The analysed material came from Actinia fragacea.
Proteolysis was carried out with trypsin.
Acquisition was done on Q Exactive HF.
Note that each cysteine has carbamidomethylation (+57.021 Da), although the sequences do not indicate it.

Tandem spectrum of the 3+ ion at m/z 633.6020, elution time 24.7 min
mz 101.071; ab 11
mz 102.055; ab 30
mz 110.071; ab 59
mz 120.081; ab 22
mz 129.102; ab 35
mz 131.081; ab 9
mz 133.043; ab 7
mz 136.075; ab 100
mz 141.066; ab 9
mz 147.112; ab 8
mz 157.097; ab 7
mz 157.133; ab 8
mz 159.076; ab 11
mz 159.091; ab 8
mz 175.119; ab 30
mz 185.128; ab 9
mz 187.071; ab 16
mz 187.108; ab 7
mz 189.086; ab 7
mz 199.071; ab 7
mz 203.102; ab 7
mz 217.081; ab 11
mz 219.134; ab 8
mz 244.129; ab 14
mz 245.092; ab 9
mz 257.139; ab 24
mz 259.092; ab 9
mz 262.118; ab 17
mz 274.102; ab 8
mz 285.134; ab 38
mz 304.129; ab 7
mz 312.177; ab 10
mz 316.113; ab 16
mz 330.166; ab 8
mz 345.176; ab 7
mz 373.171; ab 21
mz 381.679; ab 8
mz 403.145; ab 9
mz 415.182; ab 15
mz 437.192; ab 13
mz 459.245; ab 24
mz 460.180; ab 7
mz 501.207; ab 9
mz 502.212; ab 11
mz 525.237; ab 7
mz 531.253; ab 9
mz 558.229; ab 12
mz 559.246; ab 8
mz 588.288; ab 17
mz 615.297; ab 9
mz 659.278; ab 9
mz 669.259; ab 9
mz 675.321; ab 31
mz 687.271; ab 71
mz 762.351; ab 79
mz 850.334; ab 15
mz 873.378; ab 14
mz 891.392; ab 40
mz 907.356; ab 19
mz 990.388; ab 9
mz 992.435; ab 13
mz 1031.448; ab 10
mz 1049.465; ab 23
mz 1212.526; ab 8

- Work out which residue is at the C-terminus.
  Arginine (R).

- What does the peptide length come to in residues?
  16 amino acid residues.

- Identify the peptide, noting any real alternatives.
  HFSEGEYGTESSEFHR
How sure: very strong, 99%

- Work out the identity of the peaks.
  {"imm(E)": 102.055, "imm(H)": 110.071, "imm(F)": 120.081, "internal GT-CO": 131.081, "imm(Y)": 136.075, "internal GT-H2O": 141.066, "internal GT": 159.076, "y1": 175.119, "internal EG": 187.071, "internal SE-CO": 189.086, "internal SE-H2O": 199.071, "internal SE": 217.081, "a2": 257.139, "internal SEG": 274.102, "b2": 285.134, "y2": 312.177, "internal EGE": 316.113, "y6²⁺": 381.679, "internal SEGE": 403.145, "y7-H2O²⁺": 437.192, "y3": 459.245, "b4": 501.207, "y9²⁺": 525.237, "b5": 558.229, "y4": 588.288, "a6": 659.278, "b6-H2O": 669.259, "y5": 675.321, "b6": 687.271, "y6": 762.351, "b7": 850.334, "y7-H2O": 873.378, "y7": 891.392, "b8": 907.356, "b9-H2O": 990.388, "y8": 992.435, "y9-H2O": 1031.448, "y9": 1049.465, "y10": 1212.526}

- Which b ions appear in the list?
  b2, b4, b5, b6, b7 and b8.